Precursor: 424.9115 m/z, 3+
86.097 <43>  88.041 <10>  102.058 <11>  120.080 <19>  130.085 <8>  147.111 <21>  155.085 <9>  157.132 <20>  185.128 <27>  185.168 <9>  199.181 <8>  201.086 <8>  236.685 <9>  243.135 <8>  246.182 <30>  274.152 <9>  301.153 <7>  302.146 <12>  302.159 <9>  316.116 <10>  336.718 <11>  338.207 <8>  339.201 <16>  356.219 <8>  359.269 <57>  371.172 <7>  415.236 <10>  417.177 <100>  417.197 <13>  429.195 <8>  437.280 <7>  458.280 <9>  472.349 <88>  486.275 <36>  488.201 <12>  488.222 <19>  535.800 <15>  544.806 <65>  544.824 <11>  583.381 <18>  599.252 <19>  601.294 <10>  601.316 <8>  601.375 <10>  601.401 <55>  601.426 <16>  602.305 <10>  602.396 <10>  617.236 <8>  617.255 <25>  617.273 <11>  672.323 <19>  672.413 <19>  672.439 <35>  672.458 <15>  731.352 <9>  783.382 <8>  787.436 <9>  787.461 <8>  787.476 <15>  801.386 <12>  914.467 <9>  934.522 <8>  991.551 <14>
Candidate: LAPGFDAELIVK (prob. 99%)
Modifications: none
Elemental formula: C60H97N13O17
Calculated mass: 1271.7125 Da
Intensity explained: 72%
Bond coverage: 10 of 11
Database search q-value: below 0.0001
Order taken from the database: L1-A2
Explained peaks:
86.097 <43>(L/I immonium)  88.041 <10>(D immonium)  102.058 <11>(unassigned)  120.080 <19>(F immonium)  130.085 <8>(y1-NH3+)  147.111 <21>(y1+)  155.085 <9>(unassigned)  157.132 <20>(a2+)  185.128 <27>(b2+)  185.168 <9>(unassigned)  199.181 <8>(unassigned)  201.086 <8>(internal AE)  236.685 <9>(unassigned)  243.135 <8>(internal EL)  246.182 <30>(y2+)  274.152 <9>(unassigned)  301.153 <7>(unassigned)  302.146 <12>(unassigned)  302.159 <9>(unassigned)  316.116 <10>(internal DAE)  336.718 <11>(y6++)  338.207 <8>(internal ELI-H2O)  339.201 <16>(b4+)  356.219 <8>(internal ELI)  359.269 <57>(y3+)  371.172 <7>(unassigned)  415.236 <10>(unassigned)  417.177 <100>(internal PGFD)  417.197 <13>(unassigned)  429.195 <8>(unassigned)  437.280 <7>(unassigned)  458.280 <9>(a5+)  472.349 <88>(y4+)  486.275 <36>(b5+)  488.201 <12>(unassigned)  488.222 <19>(unassigned)  535.800 <15>(y10-H2O++)  544.806 <65>(y10++)  544.824 <11>(unassigned)  583.381 <18>(y5-H2O+)  599.252 <19>(unassigned)  601.294 <10>(b6+)  601.316 <8>(unassigned)  601.375 <10>(unassigned)  601.401 <55>(y5+)  601.426 <16>(unassigned)  602.305 <10>(unassigned)  602.396 <10>(unassigned)  617.236 <8>(unassigned)  617.255 <25>(internal PGFDAE)  617.273 <11>(unassigned)  672.323 <19>(b7+)  672.413 <19>(unassigned)  672.439 <35>(y6+)  672.458 <15>(unassigned)  731.352 <9>(unassigned)  783.382 <8>(b8-H2O+)  787.436 <9>(unassigned)  787.461 <8>(y7+)  787.476 <15>(unassigned)  801.386 <12>(b8+)  914.467 <9>(b9+)  934.522 <8>(y8+)  991.551 <14>(y9+)

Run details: Taxon: Homo sapiens. Deep one-shot shotgun proteome profiling of an adult human dermal fibroblast cell line using a two-meter monolithic silica C18 capillary column without prefractionation. Triplicate measurements were merged to build a customised protein database for a project on iPS cells. The peptides come from proteins digested with trypsin. Acquisition was done on TripleTOF 5600.